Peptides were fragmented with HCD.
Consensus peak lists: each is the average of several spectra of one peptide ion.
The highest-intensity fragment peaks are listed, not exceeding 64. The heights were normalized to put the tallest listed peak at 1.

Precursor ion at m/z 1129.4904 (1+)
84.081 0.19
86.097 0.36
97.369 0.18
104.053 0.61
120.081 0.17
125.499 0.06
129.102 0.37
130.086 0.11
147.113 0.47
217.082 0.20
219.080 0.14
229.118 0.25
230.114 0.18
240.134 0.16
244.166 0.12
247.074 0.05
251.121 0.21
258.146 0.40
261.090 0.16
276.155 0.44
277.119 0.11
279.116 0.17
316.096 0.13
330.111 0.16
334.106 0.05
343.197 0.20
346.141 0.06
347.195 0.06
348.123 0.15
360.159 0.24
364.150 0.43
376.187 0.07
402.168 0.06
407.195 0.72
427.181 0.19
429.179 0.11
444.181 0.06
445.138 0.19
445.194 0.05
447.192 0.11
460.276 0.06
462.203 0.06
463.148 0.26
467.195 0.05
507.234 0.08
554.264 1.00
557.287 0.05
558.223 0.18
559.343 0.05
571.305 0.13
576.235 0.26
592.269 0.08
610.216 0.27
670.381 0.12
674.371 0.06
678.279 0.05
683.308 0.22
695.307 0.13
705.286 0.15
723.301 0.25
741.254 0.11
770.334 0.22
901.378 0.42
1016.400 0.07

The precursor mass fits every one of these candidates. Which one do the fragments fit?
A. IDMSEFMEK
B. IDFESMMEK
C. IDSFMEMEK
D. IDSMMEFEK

A fits best.

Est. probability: 99%
Fragment matches: 84.081 [immonium K-NH3] | 86.097 [immonium L/I] | 104.053 [immonium M] | 120.081 [immonium F] | 129.102 [y1-H2O] | 147.113 [y1] | 217.082 [internal-SE] | 219.080 [internal-MS] | 229.118 [b2] | 247.074 [internal-DM] | 251.121 [internal-FM-CO] | 258.146 [y2-H2O] | 261.090 [internal-ME] | 276.155 [y2] | 277.119 [internal-EF] | 279.116 [internal-FM] | 316.096 [internal-DMS-H2O] | 330.111 [internal-MSE-H2O] | 334.106 [internal-DMS] | 346.141 [internal-SEF-H2O] | 348.123 [internal-MSE] | 360.159 [b3] | 364.150 [internal-SEF] | 407.195 [y3] | 429.179 [b4-H2O] | 447.192 [b4] | 463.148 [internal-DMSE] | 554.264 [y4] | 558.223 [b5-H2O] | 576.235 [b5] | 683.308 [y5] | 695.307 [a6] | 705.286 [b6-H2O] | 723.301 [b6] | 770.334 [y6] | 901.378 [y7] | 1016.400 [y8]